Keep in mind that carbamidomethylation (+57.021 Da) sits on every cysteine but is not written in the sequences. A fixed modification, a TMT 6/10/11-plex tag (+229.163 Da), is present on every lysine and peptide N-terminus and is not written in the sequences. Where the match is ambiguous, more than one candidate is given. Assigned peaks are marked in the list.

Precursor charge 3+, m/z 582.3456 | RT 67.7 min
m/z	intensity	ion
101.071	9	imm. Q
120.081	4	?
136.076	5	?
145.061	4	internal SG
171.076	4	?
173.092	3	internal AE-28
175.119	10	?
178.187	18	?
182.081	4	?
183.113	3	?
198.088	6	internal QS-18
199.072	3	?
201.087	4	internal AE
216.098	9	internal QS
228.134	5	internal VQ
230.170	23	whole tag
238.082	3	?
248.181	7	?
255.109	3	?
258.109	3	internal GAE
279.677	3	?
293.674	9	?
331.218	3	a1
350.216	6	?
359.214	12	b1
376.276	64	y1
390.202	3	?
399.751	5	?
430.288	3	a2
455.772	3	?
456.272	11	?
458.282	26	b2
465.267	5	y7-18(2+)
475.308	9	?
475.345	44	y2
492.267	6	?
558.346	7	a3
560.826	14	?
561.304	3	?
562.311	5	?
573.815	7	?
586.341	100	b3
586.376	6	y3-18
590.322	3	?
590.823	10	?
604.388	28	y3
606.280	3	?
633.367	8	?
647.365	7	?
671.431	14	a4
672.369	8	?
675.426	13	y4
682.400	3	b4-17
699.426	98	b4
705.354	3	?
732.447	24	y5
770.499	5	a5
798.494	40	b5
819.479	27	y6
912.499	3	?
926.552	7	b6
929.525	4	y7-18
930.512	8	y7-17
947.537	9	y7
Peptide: EVQLVQSGAEVK
How sure: 99%
Modified residues: only the fixed ones
Chemical formula: C71[13C]8H135N17[15N]2O24
Calculated monoisotopic mass: 1744.0136 Da
Cleavages seen: 11 of 11
Precursor neutral mass: 1744.015 Da

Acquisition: Sample source (organism): Homo sapiens. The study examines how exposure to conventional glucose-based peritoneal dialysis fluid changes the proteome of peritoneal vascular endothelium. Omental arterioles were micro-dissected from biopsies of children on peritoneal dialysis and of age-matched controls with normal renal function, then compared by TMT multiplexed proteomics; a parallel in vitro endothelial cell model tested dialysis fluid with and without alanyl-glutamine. Protease used: trypsin. The peptide ions were fragmented by HCD; the mass spectrometer was Q Exactive.